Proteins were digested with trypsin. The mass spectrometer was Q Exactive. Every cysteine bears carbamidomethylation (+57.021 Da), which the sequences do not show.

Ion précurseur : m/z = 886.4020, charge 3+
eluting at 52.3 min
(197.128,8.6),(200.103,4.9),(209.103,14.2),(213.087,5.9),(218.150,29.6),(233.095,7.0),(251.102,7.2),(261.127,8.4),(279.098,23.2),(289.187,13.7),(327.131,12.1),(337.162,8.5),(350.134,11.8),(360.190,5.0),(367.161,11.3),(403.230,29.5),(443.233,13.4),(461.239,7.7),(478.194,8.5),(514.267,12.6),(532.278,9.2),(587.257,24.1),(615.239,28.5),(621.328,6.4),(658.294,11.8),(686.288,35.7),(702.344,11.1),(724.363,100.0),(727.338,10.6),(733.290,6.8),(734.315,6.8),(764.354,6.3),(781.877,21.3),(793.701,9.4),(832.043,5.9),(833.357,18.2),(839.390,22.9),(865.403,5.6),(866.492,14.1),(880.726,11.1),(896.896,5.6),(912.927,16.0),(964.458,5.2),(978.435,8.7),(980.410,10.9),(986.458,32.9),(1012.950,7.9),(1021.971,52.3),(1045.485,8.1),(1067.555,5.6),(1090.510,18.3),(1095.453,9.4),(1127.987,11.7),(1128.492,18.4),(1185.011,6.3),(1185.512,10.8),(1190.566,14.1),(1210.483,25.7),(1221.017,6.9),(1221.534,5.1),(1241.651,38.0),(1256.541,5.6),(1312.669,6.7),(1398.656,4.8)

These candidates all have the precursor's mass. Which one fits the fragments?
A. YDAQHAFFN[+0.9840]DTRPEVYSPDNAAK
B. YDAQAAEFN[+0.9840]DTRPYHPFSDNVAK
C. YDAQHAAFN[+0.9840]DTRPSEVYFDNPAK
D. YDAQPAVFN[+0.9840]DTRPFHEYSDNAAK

A, sequence YDAQHAFFN[+0.9840]DTRPEVYSPDNAAK. The counts of b and y ions that match are 25 for A, 6 for B, 8 for C and 9 for D.

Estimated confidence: 99%
Fragment ions: y13^2 = 724.363 | y18^2 = 1021.971 | b6 = 686.288 | y17^2 = 986.458 | y2 = 218.150 | y4 = 403.230 | b10 = 1210.483 | b2 = 279.098 | y15^2 = 839.390 | y14^2 = 781.877 | b19^2 isotope = 1128.492 | y19^2 = 1090.510 | b7 = 833.357 | y16^2 = 912.927 | internal HA = 209.103 | y11 = 1190.566 | y3 = 289.187 | internal PDN = 327.131 | b3 = 350.134 | a6 = 658.294 | b19^2 = 1127.987 | precursor-17^3 = 880.726 | y7 = 702.344 | b20^2 isotope = 1185.512 | b9 = 1095.453 | y21^3 = 793.701 | b16^2 = 978.435 | internal AQH = 337.162 | b4 = 478.194 | b17-18^2 = 1012.950 | a2 = 251.102 | b12^2 = 734.315 | b20^2 = 1185.011 | internal PD = 213.087 | y22^3 = 832.043 | y8 = 865.403 | b15^2 = 896.896 | internal AQ = 200.103